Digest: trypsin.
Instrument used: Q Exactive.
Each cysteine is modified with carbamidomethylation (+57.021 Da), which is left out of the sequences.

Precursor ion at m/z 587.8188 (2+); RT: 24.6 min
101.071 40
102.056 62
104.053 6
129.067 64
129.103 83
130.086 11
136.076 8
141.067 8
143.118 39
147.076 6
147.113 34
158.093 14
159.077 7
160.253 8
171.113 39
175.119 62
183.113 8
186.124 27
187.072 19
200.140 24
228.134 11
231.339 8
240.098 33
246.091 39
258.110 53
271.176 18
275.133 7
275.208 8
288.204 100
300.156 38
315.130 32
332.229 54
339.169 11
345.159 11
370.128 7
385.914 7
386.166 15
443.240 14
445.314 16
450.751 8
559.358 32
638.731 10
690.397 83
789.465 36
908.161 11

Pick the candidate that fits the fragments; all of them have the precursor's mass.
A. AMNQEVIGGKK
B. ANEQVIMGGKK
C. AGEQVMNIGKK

Option C.

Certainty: 0.99
What each peak is: 129.103 y1-H2O, 690.397 y6, 129.067 b2, 102.056 immonium E, 332.229 y3, 258.110 b3, 101.071 a2, 171.113 int(IG), 143.118 int(IG-CO), 246.091 int(MN), 789.465 y7, 147.113 y1, 240.098 b3-H2O, 315.130 int(GEQ), 559.358 y5, 186.124 int(GK), 200.140 int(QV-CO), 187.072 int(GE), 445.314 y4, 386.166 b4, 228.134 int(QV), 130.086 y1-NH3, 345.159 int(VMN), 275.208 y2, 450.751 y8-NH3++, 159.077 int(GE-CO), 104.053 immonium M